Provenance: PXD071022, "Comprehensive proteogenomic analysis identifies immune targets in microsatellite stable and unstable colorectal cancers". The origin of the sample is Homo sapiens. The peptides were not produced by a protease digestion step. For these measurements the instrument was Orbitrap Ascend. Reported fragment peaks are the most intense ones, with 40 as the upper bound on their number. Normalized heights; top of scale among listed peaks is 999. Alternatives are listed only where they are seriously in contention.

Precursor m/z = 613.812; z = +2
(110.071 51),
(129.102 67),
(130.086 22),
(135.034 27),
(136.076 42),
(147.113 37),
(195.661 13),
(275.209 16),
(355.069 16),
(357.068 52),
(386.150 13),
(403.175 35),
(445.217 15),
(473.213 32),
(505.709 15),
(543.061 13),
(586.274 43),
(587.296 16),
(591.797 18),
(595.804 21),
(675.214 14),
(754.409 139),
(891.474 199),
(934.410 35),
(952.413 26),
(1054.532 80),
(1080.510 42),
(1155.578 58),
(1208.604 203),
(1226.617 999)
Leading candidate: ATYHGSFSTKK, 0.99
Calculated mass: 1225.6091 Da
Explained intensity: 79%
Backbone bonds with an ion: 6 of 10
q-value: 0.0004
Residues whose order the peaks leave open: G5-T9
Ion assignments:
y1: 147.113
y2: 275.209
y7: 754.409
y8: 891.474
y9: 1054.532
y10: 1155.578
b4: 473.213
b9: 952.413
b10: 1080.510
y1-H2O: 129.102
y1-NH3: 130.086
b9-H2O: 934.410
a4: 445.217
p: 1226.617
immonium H: 110.071
immonium Y: 136.076